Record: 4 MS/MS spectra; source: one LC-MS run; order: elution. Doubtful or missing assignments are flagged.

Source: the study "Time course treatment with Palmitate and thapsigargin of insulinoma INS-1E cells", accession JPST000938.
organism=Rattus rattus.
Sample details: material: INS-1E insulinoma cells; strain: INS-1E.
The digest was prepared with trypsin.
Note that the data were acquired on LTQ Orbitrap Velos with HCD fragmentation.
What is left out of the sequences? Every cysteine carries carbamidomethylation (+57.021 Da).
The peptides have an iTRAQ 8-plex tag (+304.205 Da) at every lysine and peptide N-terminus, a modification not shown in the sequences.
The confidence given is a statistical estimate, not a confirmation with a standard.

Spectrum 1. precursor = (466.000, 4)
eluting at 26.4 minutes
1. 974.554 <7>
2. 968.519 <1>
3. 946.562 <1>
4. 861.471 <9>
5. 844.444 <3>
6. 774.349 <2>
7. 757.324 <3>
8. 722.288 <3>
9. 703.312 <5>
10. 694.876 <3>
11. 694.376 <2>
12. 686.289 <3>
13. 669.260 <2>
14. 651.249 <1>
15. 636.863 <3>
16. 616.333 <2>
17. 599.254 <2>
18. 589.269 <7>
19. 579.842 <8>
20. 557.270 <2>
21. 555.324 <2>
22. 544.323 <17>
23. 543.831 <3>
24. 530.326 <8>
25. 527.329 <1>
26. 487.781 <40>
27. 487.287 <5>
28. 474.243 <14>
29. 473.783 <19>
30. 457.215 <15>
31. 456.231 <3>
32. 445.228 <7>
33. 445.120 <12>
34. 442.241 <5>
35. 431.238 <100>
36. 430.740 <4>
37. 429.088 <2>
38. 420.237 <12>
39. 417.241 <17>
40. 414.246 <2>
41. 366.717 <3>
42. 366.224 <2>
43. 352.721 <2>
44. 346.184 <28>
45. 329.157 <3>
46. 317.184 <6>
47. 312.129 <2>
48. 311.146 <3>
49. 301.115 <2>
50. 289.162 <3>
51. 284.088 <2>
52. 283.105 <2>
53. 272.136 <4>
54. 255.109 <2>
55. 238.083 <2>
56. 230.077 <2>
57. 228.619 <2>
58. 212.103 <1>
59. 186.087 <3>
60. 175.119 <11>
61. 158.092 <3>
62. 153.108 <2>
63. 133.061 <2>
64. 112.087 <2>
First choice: N[+0.9840]GRVEIIANDQGNR (confident)
Bond coverage: 12 of 13
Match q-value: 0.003
Precursor neutral mass: 1859.971 Da
Ion assignments: y1 (175.119); y2 (289.162); y3 (346.184); y4 (474.243); y5 (589.269); y6 (703.312); y7 (774.349); b1 (420.237); b3++ (317.184); b4++ (366.717); b5 (861.471); b5++ (431.238); b6 (974.554); b6++ (487.781); b7++ (544.323); b8++ (579.842); b9++ (636.863); b10++ (694.376); y1-NH3 (158.092); y2-NH3 (272.136); y3-NH3 (329.157); y4-H2O (456.231); y4-NH3 (457.215); y6-NH3 (686.289); y7-NH3 (757.324); b3-NH3 (616.333); b5-NH3 (844.444); a6 (946.562); int(AN) (186.087); int(ND) (230.077); int(AND) (301.115); int(GRVE) (442.241); imm R-NH3 (112.087); b10++ 13C (694.876)

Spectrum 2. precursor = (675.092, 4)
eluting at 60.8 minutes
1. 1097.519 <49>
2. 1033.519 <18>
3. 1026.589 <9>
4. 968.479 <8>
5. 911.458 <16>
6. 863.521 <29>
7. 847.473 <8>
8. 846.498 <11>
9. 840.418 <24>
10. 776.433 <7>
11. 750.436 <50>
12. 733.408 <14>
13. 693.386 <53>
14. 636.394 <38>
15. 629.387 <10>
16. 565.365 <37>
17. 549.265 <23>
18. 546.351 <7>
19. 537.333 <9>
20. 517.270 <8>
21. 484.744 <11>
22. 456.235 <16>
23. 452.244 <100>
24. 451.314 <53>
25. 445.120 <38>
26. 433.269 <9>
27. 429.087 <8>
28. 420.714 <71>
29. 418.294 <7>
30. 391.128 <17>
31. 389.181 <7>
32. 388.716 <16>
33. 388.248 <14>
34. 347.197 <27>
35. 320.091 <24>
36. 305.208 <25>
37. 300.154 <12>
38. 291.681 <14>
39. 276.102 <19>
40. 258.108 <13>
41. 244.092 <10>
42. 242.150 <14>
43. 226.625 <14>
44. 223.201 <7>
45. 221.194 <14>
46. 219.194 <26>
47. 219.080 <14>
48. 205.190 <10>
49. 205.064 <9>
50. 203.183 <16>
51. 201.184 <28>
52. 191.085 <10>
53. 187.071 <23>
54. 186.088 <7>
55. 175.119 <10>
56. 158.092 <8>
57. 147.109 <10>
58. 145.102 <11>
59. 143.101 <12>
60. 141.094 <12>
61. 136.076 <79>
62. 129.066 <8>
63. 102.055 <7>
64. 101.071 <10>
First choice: M[+31.9898]IQMAGEIADGM[+15.9949]AYLNANK (possible) / MIQM[+31.9898]AGEIADGM[+15.9949]AYLNANK (unlikely)
Precursor neutral mass: 2696.339 Da
Ion assignments under the best match: y1 (451.314); y3 (636.394); y4 (750.436); y5 (863.521); y6 (1026.589); b4 (840.418); b5 (911.458); b6 (968.479); b7 (1097.519); y4-NH3 (733.408); y5-NH3 (846.498); int(ADG) (244.092); int(AGE) (258.108); int(GM[+15.9949]A) (276.102); int(GEI) (300.154); int(DGM[+15.9949]) (320.091); int(ADGM[+15.9949]) (391.128); imm Q (101.071); imm E (102.055); imm Y (136.076); intact tag (305.208)

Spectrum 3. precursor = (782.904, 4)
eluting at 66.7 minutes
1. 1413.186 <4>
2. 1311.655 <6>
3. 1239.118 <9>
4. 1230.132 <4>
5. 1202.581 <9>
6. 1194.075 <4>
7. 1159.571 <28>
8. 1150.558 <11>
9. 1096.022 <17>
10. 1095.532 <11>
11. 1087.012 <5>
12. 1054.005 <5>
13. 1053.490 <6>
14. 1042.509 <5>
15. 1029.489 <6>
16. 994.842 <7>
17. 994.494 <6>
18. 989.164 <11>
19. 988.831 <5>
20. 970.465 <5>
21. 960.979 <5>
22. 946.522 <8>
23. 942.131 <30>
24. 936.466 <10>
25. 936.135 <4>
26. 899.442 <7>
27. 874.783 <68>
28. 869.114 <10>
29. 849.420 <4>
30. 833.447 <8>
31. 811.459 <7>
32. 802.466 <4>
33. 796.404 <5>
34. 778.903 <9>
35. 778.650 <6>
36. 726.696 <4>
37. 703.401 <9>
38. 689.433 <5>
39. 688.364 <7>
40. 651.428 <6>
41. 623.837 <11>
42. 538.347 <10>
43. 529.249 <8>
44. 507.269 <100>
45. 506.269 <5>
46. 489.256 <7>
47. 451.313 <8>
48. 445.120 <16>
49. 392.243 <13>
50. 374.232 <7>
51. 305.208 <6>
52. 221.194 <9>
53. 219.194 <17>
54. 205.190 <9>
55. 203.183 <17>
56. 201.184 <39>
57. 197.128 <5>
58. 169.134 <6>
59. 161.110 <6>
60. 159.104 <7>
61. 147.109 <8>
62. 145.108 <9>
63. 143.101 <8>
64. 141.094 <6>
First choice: unidentified
Precursor neutral mass: 3127.587 Da

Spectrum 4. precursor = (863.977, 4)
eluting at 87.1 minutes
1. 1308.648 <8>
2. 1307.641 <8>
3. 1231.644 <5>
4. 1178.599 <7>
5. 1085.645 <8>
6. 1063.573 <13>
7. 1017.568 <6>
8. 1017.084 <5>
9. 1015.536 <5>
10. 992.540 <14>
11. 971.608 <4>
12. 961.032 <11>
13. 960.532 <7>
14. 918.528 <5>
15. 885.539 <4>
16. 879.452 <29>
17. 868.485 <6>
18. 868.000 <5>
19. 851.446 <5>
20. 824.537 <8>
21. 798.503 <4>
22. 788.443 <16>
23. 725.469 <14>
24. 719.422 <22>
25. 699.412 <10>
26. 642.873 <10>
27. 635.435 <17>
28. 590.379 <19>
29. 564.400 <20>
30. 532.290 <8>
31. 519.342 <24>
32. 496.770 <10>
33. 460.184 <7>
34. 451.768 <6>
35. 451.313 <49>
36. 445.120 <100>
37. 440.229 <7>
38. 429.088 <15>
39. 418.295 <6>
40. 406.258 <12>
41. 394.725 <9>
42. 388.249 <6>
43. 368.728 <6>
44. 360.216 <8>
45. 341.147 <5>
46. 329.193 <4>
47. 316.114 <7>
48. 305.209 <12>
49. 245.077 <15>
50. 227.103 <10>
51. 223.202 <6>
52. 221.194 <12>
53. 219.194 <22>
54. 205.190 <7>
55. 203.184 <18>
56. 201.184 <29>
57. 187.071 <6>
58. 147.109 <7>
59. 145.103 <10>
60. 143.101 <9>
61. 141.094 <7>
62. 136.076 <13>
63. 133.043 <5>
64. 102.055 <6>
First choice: TIAECLADELINAAKGSSN[+0.9840]SYAIK (likely) / TIAECLADELINAAKGSSNSYAIK as its M+1 isotope (unlikely)
Precursor neutral mass: 3451.879 Da
Ion assignments under the best match: y1 (451.313); y2 (564.400); y3 (635.435); y4 (798.503); y5 (885.539); y9 (1231.644); y11++ (868.000); y13++ (960.532); y14++ (1017.084); b1 (406.258); b2 (519.342); b3 (590.379); b4 (719.422); b5 (879.452); b6 (992.540); b7 (1063.573); b8 (1178.599); b9 (1307.641); a5 (851.446); int(ADE) (316.114); int(CLAD) (460.184); imm E (102.055); imm C(cam) (133.043); imm Y (136.076); intact tag (305.209); y13++ 13C (961.032); b9 13C (1308.648)